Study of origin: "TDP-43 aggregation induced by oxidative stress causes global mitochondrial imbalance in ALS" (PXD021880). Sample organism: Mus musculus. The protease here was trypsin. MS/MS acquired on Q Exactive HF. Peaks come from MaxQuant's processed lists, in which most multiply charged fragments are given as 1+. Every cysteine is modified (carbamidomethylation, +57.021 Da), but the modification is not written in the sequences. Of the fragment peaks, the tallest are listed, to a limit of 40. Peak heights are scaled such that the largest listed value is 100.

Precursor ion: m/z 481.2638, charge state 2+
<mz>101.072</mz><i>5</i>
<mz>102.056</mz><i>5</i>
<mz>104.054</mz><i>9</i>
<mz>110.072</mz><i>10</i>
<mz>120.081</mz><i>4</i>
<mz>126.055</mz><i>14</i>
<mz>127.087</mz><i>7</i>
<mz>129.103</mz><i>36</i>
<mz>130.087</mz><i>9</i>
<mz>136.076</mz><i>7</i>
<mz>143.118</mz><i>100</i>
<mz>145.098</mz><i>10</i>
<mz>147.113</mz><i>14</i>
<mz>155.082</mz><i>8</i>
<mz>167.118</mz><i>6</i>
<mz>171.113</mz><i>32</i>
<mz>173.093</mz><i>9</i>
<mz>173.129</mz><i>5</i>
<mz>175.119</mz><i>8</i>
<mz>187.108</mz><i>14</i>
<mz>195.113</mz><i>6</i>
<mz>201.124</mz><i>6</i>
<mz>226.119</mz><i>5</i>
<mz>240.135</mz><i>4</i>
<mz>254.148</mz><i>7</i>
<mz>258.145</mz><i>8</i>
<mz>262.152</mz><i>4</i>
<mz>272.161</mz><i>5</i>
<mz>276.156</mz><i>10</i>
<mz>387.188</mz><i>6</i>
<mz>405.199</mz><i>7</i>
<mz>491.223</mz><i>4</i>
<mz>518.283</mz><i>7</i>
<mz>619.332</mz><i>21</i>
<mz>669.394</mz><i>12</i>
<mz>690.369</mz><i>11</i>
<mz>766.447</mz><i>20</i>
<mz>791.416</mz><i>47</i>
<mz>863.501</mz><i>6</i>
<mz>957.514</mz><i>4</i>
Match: AVTATLEEK
Estimated confidence: secure
Chemical formula: C41H72N10O16
Monoisotopic mass: 960.5128 Da
Precursor mass error: +0.3 ppm
Explained intensity: 71%
Bond coverage: 7 of 8
Assigned peaks:
<mz>101.072</mz><i>5</i> "?"
<mz>102.056</mz><i>5</i> "imm. E"
<mz>104.054</mz><i>9</i> "?"
<mz>110.072</mz><i>10</i> "?"
<mz>120.081</mz><i>4</i> "?"
<mz>126.055</mz><i>14</i> "?"
<mz>127.087</mz><i>7</i> "?"
<mz>129.103</mz><i>36</i> "y1-H2O"
<mz>130.087</mz><i>9</i> "y1-NH3"
<mz>136.076</mz><i>7</i> "?"
<mz>143.118</mz><i>100</i> "a2"
<mz>145.098</mz><i>10</i> "int TA-CO"
<mz>147.113</mz><i>14</i> "y1"
<mz>155.082</mz><i>8</i> "int TA-H2O"
<mz>167.118</mz><i>6</i> "?"
<mz>171.113</mz><i>32</i> "b2"
<mz>173.093</mz><i>9</i> "int TA"
<mz>173.129</mz><i>5</i> "int VT-CO"
<mz>175.119</mz><i>8</i> "?"
<mz>187.108</mz><i>14</i> "?"
<mz>195.113</mz><i>6</i> "?"
<mz>201.124</mz><i>6</i> "int VT"
<mz>226.119</mz><i>5</i> "?"
<mz>240.135</mz><i>4</i> "?"
<mz>254.148</mz><i>7</i> "b3-H2O"
<mz>258.145</mz><i>8</i> "y2-H2O"
<mz>262.152</mz><i>4</i> "?"
<mz>272.161</mz><i>5</i> "b3"
<mz>276.156</mz><i>10</i> "y2"
<mz>387.188</mz><i>6</i> "y3-H2O"
<mz>405.199</mz><i>7</i> "y3"
<mz>491.223</mz><i>4</i> "?"
<mz>518.283</mz><i>7</i> "y4"
<mz>619.332</mz><i>21</i> "y5"
<mz>669.394</mz><i>12</i> "?"
<mz>690.369</mz><i>11</i> "y6"
<mz>766.447</mz><i>20</i> "?"
<mz>791.416</mz><i>47</i> "y7"
<mz>863.501</mz><i>6</i> "?"
<mz>957.514</mz><i>4</i> "?"